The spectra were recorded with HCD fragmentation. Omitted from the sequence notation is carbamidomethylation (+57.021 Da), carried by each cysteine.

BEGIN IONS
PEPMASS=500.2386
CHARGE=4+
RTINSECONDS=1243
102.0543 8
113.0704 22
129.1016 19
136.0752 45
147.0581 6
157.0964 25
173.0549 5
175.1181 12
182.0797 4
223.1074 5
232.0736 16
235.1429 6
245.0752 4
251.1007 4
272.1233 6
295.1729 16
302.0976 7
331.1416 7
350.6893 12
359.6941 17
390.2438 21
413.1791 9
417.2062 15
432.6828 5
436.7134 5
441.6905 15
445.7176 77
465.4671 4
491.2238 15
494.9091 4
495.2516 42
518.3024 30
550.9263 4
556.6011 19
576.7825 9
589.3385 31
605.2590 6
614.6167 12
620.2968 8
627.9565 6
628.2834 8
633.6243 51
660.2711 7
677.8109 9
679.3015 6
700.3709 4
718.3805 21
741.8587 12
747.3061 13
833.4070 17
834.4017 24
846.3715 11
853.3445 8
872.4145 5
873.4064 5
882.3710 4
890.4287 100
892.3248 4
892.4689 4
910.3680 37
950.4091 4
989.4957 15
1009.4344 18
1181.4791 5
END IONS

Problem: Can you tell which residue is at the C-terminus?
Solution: Arginine, symbol R.

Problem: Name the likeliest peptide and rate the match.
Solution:
1. (carb)-VGMGQKDSYVGDEAQSKR (0.99)

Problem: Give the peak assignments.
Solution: 890.4287 y8+, 445.7176 y8++, 136.0752 imm Y, 495.2516 y9++, 589.3385 y5+, 518.3024 y4+, 157.0964 VG internal, 834.4017 y15++, 390.2438 y3+, 718.3805 y6+, 556.6011 y15+++, 129.1016 VG-CO internal, 1009.4344 b9+, 833.4070 y7+, 359.6941 y6++, 295.1729 y5++, 989.4957 y9+, 417.2062 y7++, 175.1181 y1+, 741.8587 y13++, 350.6893 y6-H2O++, 846.3715 b8+, 677.8109 y12++, 576.7825 y10++, 620.2968 y11++, 102.0543 imm E, 331.1416 b3+, 302.0976 GDE internal, 272.1233 VGD internal, 223.1074 SY-CO internal, 436.7134 y8-H2O++, 873.4064 y8-NH3+, 173.0549 GD internal, 872.4145 y8-H2O+, 251.1007 SY internal, 245.0752 DE internal, 494.9091 y13+++, 700.3709 y6-H2O+